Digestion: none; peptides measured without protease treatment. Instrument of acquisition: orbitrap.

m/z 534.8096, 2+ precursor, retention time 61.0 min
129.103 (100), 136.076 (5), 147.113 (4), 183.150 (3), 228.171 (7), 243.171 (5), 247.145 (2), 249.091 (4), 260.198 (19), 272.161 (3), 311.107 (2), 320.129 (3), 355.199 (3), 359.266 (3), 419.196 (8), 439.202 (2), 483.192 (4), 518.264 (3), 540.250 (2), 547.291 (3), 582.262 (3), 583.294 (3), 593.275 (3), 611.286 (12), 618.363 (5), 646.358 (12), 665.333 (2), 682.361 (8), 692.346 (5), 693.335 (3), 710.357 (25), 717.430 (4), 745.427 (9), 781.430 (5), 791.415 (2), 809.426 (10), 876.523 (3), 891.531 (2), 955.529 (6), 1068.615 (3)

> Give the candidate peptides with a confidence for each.
KYM(ox)TAVVKL - 99%

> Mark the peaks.
* 260.198 = y2
* 359.266 = y3
* 439.202 = b3
* 540.250 = b4
* 611.286 = b5
* 710.357 = b6
* 809.426 = b7
* 243.171 = y2-NH3
* 876.523 = y8-CH4SO
* 547.291 = b5-CH4SO
* 593.275 = b5-H2O
* 646.358 = b6-CH4SO
* 692.346 = b6-H2O
* 693.335 = b6-NH3
* 745.427 = b7-CH4SO
* 791.415 = b7-H2O
* 583.294 = a5
* 682.361 = a6
* 781.430 = a7
* 1068.615 = precursor
* 272.161 = int(TAV)
* 320.129 = int(M(ox)TA)
* 419.196 = int(M(ox)TAV)
* 483.192 = int(YM(ox)TA)
* 136.076 = imm Y

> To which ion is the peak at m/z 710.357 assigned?
Identity of m/z 710.357: b6 - the first 6 residues (KYMTAV), charge 1+.

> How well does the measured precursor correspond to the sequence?
Theory gives m/z 534.8097; the error is then -0.2 ppm.

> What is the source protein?
Cytochrome b-245 light chain (CYBA, P13498), residues 71 to 79.